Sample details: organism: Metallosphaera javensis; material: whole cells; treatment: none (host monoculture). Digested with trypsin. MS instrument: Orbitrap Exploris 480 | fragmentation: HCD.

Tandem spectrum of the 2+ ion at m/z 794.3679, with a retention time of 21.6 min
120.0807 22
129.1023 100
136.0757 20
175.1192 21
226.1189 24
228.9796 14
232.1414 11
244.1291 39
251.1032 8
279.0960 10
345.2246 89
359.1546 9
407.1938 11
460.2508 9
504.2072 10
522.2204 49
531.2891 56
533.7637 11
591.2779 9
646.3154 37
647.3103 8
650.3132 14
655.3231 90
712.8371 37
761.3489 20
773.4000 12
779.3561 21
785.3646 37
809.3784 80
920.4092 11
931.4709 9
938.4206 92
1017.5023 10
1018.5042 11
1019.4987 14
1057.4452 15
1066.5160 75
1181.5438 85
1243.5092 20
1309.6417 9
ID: YDKDKEYDADLGR
Confidence: almost certain
Next best: none
PTMs: none | Elemental formula: C68H102N18O26 | Calculated mass: 1586.7213 Da | Explained intensity: 82% | Backbone bonds with an ion: 12 of 12 | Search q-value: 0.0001 | Residues whose order the peaks leave open: none
What each peak is: imm. Y at 136.0757, y1 at 175.1192, y2 at 232.1414, internal DK at 244.1291, a2 at 251.1032, b2 at 279.0960, y3 at 345.2246, internal DKD at 359.1546, b3 at 407.1938, y4 at 460.2508, b4-H2O at 504.2072, b4 at 522.2204, y5 at 531.2891, y9++ at 533.7637, y10++ at 591.2779, y6 at 646.3154, b5 at 650.3132, y11++ at 655.3231, y12++ at 712.8371, b6-H2O at 761.3489, b6 at 779.3561, p-H2O++ at 785.3646, y7 at 809.3784, y8-H2O at 920.4092, y8 at 938.4206, b8 at 1057.4452, y9 at 1066.5160, y10 at 1181.5438, b10 at 1243.5092, y11 at 1309.6417